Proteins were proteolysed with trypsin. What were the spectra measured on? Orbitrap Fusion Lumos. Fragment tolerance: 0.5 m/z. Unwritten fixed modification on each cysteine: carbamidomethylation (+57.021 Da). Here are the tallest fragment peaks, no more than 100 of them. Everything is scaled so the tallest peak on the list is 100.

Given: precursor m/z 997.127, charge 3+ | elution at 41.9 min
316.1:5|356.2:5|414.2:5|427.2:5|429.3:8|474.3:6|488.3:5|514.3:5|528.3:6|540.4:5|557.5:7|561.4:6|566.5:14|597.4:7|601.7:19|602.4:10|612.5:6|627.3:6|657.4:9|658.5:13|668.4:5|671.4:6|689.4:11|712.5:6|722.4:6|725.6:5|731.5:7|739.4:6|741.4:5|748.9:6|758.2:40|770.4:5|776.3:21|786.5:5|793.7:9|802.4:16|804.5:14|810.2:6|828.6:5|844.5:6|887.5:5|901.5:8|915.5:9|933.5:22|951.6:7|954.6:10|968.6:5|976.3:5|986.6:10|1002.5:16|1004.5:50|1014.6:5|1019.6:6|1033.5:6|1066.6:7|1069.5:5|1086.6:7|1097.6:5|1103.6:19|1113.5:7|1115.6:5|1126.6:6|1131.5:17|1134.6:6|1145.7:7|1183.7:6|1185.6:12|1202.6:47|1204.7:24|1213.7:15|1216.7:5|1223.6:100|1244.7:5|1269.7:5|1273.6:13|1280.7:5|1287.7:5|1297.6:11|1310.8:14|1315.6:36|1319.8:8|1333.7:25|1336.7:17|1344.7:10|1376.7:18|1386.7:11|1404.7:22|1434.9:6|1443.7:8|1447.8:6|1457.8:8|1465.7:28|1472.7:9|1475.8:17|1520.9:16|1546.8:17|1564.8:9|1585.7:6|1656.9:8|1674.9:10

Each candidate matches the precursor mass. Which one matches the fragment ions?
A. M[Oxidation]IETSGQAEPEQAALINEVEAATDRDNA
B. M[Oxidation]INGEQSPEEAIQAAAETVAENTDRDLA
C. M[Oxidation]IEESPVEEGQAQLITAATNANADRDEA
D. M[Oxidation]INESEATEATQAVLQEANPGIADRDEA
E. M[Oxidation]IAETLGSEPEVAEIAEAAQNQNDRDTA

B, sequence M[Oxidation]INGEQSPEEAIQAAAETVAENTDRDLA. Matched b and y ions by option: 0 for A, 23 for B, 3 for C, 0 for D and 5 for E.

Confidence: 99%
Interpreted peaks:
* 414.2 = b4-H2O
* 474.3 = y4
* 561.4 = b5
* 566.5 = b10^2
* 658.5 = b12^2 or y12-H2O^2
* 671.4 = b6-H2O
* 689.4 = b6
* 748.9 = b14-H2O^2
* 758.2 = b14^2
* 776.3 = b7
* 786.5 = y7-H2O
* 793.7 = b15^2
* 804.5 = y7
* 915.5 = y8-H2O
* 933.5 = y8
* 986.6 = y9-H2O
* 1002.5 = b9
* 1004.5 = y9
* 1086.6 = y10-NH3
* 1103.6 = y10
* 1113.5 = b10-H2O
* 1131.5 = b10
* 1185.6 = b11-NH3
* 1202.6 = b11
* 1204.7 = y11
* 1287.7 = a12
* 1297.6 = b12-H2O
* 1315.6 = b12
* 1333.7 = y12
* 1336.7 = b25^2
* 1386.7 = y13-H2O
* 1404.7 = y13
* 1443.7 = b13
* 1475.8 = y14
* 1546.8 = y15
* 1585.7 = b15
* 1656.9 = b16
* 1674.9 = y16